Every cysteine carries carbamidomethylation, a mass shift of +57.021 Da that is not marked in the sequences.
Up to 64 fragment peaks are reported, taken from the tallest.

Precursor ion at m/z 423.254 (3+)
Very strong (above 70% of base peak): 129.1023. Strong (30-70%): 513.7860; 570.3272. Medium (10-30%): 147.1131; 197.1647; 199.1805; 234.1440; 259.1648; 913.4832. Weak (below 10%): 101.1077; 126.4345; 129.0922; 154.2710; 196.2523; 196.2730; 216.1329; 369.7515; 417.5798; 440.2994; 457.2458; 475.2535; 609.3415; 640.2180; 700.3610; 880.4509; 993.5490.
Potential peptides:
1. KLIGRPQGPSSK (confidence 99%)
Mods: none
Share of listed intensity explained: 75%
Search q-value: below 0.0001
Organism: Sordaria macrospora
Peaks accounted for:
101.1077  a1
129.1023  y1-18
147.1131  y1
216.1329  y2-18
234.1440  y2
417.5798  parent-17^3
440.2994  LIGR internal
457.2458  y9^2
475.2535  y5
513.7860  y10^2
570.3272  y11^2
700.3610  y7
913.4832  y9

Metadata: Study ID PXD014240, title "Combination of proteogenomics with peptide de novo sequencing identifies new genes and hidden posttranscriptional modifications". Sampled organism(s): Sordaria macrospora. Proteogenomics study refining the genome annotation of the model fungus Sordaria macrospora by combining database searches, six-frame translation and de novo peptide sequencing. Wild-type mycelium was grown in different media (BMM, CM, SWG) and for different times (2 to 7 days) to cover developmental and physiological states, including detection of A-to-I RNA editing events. Sample details: strain: R19027 (wild type); genotype: wild type; genome: PRJNA391581; material: mycelium; time: 7 days; medium: BMM liquid medium; method: trypsin digestion, pH 8. The protein sample was treated with trypsin for digestion.